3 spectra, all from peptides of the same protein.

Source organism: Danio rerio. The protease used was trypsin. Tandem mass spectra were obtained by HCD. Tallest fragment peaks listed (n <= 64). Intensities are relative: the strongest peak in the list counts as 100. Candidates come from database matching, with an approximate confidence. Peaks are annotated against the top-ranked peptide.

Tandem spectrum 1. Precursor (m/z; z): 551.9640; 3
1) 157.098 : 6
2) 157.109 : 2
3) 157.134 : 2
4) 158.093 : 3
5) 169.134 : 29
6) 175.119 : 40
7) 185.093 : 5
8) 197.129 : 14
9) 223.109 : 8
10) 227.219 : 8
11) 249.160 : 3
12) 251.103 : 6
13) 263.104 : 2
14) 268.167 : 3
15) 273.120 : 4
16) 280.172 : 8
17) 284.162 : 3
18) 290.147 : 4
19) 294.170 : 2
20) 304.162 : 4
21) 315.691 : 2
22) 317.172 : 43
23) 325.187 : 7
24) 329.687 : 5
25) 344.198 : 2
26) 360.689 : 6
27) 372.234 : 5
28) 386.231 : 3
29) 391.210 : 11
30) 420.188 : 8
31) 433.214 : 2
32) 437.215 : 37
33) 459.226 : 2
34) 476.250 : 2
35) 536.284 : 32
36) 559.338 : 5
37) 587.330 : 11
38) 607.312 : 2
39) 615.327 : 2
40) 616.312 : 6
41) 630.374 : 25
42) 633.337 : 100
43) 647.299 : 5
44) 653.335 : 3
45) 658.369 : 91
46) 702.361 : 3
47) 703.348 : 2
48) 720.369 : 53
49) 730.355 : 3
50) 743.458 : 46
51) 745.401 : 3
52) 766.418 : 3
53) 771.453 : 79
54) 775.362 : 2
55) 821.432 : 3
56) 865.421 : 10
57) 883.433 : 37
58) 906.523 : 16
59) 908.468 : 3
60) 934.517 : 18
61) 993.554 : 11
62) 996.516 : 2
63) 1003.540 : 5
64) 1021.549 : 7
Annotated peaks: SP-CO internal at 157.098 | y1-H2O at 157.109 | y1-NH3 at 158.093 | PV-CO internal at 169.134 | y1 at 175.119 | SP internal at 185.093 | PV internal at 197.129 | YS-CO internal at 223.109 | YS internal at 251.103 | FD internal at 263.104 | PVA internal at 268.167 | y2-NH3 at 273.120 | SPV internal at 284.162 | y2 at 290.147 | b5++ at 294.170 | y5++ at 317.172 | b6++ at 329.687 | PVF internal at 344.198 | y6++ at 360.689 | b7++ at 386.231 | b3 at 391.210 | y3-NH3 at 420.188 | y7-H2O++ at 433.214 | y3 at 437.215 | PVFD internal at 459.226 | y4 at 536.284 | a5 at 559.338 | b5 at 587.330 | y5-H2O at 615.327 | y5-NH3 at 616.312 | a6 at 630.374 | y5 at 633.337 | b6 at 658.369 | y6-H2O at 702.361 | y6-NH3 at 703.348 | y6 at 720.369 | a7 at 743.458 | y13-NH3++ at 745.401 | b7 at 771.453 | y7-H2O at 865.421 | y7 at 883.433 | a8 at 906.523 | b8 at 934.517 | a9 at 993.554 | y8 at 996.516 | b9-H2O at 1003.540 | b9 at 1021.549
Peptide matches:
1. FSRPVAIYSPVFDR [99%]

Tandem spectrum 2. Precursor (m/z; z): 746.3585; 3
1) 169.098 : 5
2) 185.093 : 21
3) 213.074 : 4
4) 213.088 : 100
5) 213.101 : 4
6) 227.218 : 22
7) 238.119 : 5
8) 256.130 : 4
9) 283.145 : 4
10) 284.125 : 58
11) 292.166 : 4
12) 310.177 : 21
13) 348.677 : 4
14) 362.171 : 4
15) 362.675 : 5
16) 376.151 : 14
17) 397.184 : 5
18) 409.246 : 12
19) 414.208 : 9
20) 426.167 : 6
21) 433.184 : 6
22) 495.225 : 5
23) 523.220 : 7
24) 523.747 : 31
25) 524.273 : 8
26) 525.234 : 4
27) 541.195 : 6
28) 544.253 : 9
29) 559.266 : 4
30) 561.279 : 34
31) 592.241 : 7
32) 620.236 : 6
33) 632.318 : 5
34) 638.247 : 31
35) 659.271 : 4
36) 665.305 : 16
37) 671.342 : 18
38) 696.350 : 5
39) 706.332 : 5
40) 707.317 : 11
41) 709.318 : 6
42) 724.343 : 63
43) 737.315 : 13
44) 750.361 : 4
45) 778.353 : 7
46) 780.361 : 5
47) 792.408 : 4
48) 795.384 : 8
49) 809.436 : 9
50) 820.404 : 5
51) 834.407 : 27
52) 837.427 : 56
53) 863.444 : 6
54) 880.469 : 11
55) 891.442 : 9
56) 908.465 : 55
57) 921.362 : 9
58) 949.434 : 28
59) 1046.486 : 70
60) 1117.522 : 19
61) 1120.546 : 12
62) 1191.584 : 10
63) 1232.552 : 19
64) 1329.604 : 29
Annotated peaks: b2-NH3 at 169.098 | PD-CO internal at 185.093 | PD internal at 213.088 | b3-NH3 at 283.145 | APD internal at 284.125 | y2-H2O at 292.166 | y2 at 310.177 | FDV internal at 362.171 | b6++ at 362.675 | PDY internal at 376.151 | b4-NH3 at 397.184 | y3 at 409.246 | b4 at 414.208 | DYF internal at 426.167 | GNNF internal at 433.184 | PDYF internal at 523.220 | y8++ at 523.747 | y4 at 524.273 | YFDV internal at 525.234 | DYFD internal at 541.195 | b5-NH3 at 544.253 | y9++ at 559.266 | b5 at 561.279 | PDYFD internal at 638.247 | PDAPDY internal at 659.271 | y11++ at 665.305 | y5 at 671.342 | a6 at 696.350 | b6-H2O at 706.332 | b6-NH3 at 707.317 | b6 at 724.343 | PDYFDV internal at 737.315 | a7 at 809.436 | b7-NH3 at 820.404 | y6 at 834.407 | b7 at 837.427 | a8 at 880.469 | b8-NH3 at 891.442 | b8 at 908.465 | y7 at 949.434 | y8 at 1046.486 | y9 at 1117.522 | b10 at 1120.546 | b11 at 1191.584 | y10 at 1232.552 | y11 at 1329.604
Peptide matches:
1. KGNNFYIAPDAPDYFDVYK [99%]

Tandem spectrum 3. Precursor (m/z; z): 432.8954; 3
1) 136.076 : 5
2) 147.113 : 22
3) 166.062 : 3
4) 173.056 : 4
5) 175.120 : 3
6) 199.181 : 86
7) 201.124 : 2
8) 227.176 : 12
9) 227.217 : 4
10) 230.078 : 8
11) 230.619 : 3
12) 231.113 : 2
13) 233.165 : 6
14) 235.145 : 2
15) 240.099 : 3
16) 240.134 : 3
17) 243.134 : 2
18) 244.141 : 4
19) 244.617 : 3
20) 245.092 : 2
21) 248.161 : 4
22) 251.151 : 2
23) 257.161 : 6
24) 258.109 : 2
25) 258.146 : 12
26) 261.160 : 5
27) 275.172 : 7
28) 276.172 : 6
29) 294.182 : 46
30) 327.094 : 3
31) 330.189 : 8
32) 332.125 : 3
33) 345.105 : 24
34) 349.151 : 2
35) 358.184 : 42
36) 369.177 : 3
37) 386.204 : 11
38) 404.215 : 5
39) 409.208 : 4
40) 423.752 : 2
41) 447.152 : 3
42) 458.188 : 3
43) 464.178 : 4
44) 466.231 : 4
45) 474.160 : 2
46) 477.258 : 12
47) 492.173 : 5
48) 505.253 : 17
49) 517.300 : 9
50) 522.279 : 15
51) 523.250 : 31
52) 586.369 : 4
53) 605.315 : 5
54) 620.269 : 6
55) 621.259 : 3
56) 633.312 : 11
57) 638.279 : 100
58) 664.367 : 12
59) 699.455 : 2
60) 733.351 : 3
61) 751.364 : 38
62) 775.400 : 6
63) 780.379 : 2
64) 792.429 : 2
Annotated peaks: y1 at 147.113 | b2 at 244.141 | b4-NH3++ at 244.617 | y2-H2O at 257.161 | y2-NH3 at 258.146 | y2 at 275.172 | a3 at 330.189 | SNF internal at 349.151 | b3 at 358.184 | y3-H2O at 386.204 | y3 at 404.215 | a4 at 477.258 | b4 at 505.253 | y4 at 517.300 | a5 at 605.315 | b5 at 633.312 | y5 at 664.367 | y6-NH3 at 775.400 | b6 at 780.379 | y6 at 792.429
Peptide matches:
1. RSNFQFLEQK [99%]
Probably co-isolated: LLDGGDFK, 2+, precursor 432.73. Ions: b2 at 227.176 | y2 at 294.182 | y3 at 409.208 | y4 at 466.231 | y5 at 523.250 | y6 at 638.279 | y7 at 751.364

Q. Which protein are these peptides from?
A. ZAR1-like protein (zar1l, E5LCR6).

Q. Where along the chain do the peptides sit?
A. KGNNFYIAPDAPDYFDVYK (35-53), FSRPVAIYSPVFDR (134-147), RSNFQFLEQK (205-214).

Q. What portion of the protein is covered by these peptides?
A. The peptides include 43 of the 312 residues of the protein (14%).